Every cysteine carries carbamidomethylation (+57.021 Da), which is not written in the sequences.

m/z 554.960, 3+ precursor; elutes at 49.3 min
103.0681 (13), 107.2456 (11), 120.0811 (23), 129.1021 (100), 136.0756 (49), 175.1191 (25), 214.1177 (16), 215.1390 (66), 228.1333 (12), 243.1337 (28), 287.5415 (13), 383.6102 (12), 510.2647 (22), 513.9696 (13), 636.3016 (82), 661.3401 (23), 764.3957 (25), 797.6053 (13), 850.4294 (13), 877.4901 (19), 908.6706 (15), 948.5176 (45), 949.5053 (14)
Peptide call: LEVNMQALKGQFER
Posterior probability: 0.99
Modifications: none
Calculated mass: 1661.8559 Da
Share of listed intensity explained: 54%
From protein: Myosin-11 (MYH11, P35749)
Observed mass: 1661.858 Da
Order not fixed by the main ion series: L1-E2, N4-Q6, G10-E13
Peak annotations: 120.08 [imm(F)], 175.12 [y1], 214.12 [VN internal], 215.14 [a2], 243.13 [b2], 636.30 [y5], 661.34 [y11++], 764.40 [y6], 877.49 [y7], 948.52 [y8]

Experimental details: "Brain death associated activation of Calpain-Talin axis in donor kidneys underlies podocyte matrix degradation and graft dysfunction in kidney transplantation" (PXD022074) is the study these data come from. Species: Homo sapiens. Sample details: run type: fraction series; material: kidney cortex biopsy, pooled; fraction: gel slice 05. The peptides result from digestion with trypsin. Data were collected on Q Exactive HF.